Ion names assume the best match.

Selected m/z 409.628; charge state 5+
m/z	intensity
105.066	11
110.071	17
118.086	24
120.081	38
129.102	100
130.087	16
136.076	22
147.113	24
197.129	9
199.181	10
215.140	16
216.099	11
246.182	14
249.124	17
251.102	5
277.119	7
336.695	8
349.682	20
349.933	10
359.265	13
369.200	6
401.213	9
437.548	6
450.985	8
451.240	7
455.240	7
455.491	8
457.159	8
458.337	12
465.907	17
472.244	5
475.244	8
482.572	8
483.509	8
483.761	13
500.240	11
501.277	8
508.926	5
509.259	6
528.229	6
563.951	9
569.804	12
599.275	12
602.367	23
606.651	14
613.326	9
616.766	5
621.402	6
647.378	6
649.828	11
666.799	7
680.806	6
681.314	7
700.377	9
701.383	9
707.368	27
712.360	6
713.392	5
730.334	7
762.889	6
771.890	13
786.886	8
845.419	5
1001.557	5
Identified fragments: y(1) +K (147.113), y(2) +V (246.182), y(3) +L (359.265), y(4) +V (458.337), y(5) +Y (621.402), y(9)^2+ (501.277), y(10)^2+ +H (569.804), y(13)^2+ +GAF (707.368), y(14)^2+ +E (771.890), y(15)^2+ +F (845.419), y(15)^3+ (563.951), y(16)^3+ +K (606.651), b(13)^2+ (712.360), b(13)^3+ (475.244), y(1)-H2O (129.102), y(1)-NH3 (130.087), y(14)-H2O^2+ (762.889), a(2) (199.181), imm H (110.071), imm F (120.081), imm Y (136.076)
Best candidate: IIKFEGAFHGAHDYVLVK (confidence 99%)
Modified residues: none; Formula: C98H146N24O24; Matched intensity: 48%; Protein: Glutamate-1-semialdehyde 2,1-aminomutase (hemL, Q6M0P5); Position in protein: 138-155; Organism: Methanococcus maripaludis

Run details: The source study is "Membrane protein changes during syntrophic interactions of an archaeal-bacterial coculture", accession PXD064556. The study covers Nitratidesulfovibrio vulgaris str. Hildenborough and Methanococcus maripaludis S2. The sample: treatment: monoculture; material: whole cells; medium: CCMA medium, anaerobic, 37 °C; time: stationary phase. The peptides come from proteins digested with trypsin. The fragmentation method was HCD, and the measurements were made on Orbitrap Exploris 480.